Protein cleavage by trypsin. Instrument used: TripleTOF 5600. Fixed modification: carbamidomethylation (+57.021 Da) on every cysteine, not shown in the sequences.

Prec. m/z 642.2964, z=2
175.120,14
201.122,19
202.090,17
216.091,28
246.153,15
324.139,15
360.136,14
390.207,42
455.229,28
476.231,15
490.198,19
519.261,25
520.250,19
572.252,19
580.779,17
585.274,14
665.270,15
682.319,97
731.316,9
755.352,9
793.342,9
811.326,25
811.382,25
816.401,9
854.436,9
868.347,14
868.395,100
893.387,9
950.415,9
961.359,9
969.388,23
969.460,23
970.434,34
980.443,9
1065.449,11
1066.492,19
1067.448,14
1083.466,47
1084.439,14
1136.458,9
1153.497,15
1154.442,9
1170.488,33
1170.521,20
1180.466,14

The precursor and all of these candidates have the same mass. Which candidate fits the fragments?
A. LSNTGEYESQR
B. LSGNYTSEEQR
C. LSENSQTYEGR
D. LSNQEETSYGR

LSNTGEYESQR, candidate A. Looking at matched b and y ions, we get 8 for A, 4 for B, 4 for C and 4 for D.

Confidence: 99%
Identified fragments: 175.120 y(1) | 201.122 b(2) | 390.207 y(3) | 455.229 b(5)-H2O | 519.261 y(4) | 682.319 y(5) | 793.342 y(6)-H2O | 868.395 y(7) | 1065.449 y(9)-H2O | 1083.466 y(9) | 1153.497 y(10)-NH3 | 1170.488 y(10)